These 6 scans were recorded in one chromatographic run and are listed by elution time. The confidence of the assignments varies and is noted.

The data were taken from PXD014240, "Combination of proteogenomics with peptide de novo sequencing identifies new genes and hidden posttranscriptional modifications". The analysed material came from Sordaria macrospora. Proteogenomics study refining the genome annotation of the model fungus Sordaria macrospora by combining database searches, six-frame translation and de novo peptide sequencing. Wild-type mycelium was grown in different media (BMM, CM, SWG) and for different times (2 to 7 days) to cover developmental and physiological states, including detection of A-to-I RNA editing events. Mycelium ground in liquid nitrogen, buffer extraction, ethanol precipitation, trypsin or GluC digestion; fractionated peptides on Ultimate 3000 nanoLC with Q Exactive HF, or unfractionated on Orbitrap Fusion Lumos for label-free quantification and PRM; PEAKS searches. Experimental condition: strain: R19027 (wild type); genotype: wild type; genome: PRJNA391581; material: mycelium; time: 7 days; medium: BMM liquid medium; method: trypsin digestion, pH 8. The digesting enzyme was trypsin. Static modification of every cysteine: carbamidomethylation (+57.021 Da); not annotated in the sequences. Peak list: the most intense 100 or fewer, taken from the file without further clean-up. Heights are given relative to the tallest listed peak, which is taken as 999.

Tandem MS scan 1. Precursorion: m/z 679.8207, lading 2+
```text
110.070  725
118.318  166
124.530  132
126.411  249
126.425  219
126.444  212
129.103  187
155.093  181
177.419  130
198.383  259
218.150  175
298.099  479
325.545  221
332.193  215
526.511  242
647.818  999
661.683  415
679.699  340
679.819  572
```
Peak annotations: 218.150 y2, 332.193 y3, 298.099 b2, 129.103 y1-H2O, 647.818 precursor-CH4SO^2+, 679.819 precursor^2+, 110.070 Imm-H
Leading candidate: HCQAGM[Oxidation]VGAVNAK
Estimated probability: 0.60
Precursor neutral mass: 1357.627 Da

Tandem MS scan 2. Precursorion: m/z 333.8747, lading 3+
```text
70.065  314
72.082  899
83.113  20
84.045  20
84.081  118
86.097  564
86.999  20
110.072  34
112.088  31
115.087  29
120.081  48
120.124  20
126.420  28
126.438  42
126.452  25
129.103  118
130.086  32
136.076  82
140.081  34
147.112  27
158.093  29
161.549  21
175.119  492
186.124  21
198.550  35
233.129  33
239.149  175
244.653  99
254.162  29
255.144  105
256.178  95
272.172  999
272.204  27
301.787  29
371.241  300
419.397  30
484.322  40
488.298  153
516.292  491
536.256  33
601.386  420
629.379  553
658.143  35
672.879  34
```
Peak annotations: -
Leading candidate: no confident match
Precursor neutral mass: 998.602 Da

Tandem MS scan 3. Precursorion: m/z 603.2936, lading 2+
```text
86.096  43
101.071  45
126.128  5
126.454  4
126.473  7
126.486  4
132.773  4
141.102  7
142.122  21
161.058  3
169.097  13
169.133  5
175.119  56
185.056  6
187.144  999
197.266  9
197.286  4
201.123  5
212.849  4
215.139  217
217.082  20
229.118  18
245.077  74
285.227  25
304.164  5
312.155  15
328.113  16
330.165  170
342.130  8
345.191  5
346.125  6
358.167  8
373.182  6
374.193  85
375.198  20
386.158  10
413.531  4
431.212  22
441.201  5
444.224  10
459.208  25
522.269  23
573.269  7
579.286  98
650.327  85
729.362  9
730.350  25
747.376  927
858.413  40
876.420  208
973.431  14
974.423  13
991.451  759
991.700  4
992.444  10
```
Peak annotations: -
Leading candidate: unidentified
Precursor neutral mass: 1204.573 Da

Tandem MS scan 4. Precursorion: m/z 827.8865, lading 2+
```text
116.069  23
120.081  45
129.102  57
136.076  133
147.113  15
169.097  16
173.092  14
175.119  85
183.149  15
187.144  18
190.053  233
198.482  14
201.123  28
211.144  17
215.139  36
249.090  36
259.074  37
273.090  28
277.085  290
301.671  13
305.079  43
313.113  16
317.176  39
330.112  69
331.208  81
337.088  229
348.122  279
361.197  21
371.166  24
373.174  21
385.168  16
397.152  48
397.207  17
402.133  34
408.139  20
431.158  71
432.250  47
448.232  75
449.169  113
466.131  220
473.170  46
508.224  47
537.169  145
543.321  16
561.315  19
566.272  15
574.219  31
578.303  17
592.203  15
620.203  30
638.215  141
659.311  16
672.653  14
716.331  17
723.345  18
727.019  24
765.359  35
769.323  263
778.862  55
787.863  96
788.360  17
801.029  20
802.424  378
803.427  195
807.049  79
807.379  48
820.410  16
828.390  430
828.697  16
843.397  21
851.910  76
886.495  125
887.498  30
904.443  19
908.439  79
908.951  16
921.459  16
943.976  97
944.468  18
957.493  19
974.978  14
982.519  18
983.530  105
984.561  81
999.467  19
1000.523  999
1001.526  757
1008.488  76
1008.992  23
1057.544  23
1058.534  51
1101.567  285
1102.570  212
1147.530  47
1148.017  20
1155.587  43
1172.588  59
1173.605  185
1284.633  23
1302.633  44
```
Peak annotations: -
Leading candidate: no peptide assigned
Precursor neutral mass: 1653.758 Da

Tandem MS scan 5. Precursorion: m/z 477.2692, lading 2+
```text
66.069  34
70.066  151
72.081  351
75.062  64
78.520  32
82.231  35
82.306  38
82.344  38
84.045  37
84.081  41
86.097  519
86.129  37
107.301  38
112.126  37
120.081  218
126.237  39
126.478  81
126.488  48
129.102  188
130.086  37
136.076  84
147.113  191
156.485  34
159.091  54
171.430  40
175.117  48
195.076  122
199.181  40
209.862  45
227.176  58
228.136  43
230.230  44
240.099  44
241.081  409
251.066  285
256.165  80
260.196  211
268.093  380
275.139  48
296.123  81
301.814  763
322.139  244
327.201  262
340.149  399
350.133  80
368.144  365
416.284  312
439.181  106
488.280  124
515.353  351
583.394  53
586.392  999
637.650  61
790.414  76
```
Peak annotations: -
Leading candidate: not identified
Precursor neutral mass: 952.524 Da

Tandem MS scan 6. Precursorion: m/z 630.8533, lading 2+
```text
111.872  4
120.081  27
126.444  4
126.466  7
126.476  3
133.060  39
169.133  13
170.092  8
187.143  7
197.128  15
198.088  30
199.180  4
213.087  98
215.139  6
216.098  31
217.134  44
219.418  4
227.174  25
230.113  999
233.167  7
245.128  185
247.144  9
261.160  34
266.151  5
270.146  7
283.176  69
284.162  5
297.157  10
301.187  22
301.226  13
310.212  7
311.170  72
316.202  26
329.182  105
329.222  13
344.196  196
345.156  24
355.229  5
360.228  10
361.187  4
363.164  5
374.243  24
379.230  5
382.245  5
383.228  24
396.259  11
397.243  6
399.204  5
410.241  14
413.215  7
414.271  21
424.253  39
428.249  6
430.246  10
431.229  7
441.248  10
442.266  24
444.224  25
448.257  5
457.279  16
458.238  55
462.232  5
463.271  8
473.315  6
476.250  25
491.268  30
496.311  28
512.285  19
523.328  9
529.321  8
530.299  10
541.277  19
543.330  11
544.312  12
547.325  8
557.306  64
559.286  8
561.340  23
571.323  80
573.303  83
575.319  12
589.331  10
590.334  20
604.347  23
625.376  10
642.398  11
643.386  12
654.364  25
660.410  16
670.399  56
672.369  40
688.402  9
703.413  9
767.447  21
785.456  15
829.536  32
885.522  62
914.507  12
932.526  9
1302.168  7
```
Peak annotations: -
Leading candidate: no peptide assigned
Precursor neutral mass: 1259.692 Da